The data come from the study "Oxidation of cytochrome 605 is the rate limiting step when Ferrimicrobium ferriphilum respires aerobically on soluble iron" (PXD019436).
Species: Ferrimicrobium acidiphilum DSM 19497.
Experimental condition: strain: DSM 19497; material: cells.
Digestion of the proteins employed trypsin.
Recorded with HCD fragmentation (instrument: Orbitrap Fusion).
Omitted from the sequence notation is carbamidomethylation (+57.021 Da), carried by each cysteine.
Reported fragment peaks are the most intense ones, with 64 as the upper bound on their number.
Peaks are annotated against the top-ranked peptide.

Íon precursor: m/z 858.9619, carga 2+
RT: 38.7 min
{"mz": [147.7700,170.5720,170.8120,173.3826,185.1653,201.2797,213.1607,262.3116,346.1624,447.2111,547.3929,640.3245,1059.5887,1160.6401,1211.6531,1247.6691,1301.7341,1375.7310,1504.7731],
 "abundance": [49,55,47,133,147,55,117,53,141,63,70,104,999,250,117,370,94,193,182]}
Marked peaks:
mz,ion
185.1653,a(2)
213.1607,b(2)
1059.5887,y(9)
1160.6401,y(10)
1247.6691,y(11)
1375.7310,y(13)
1504.7731,y(14)
Ranked matches:
1. VIEGASTPFEVAEVLR (confidence 0.90)
Modifications: none
Precursor error: -0.1 ppm
Cleavages seen: 5 of 15
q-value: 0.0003
Source protein: Hydroxyacylglutathione hydrolase (gloB2, A0A0D8FVA7)
Species: Ferrimicrobium acidiphilum
Observed mass: 1715.909 Da
Specificity: one end was not made by the enzyme
Residues the ladder does not order: V1-I2, G4-A5, P8-R16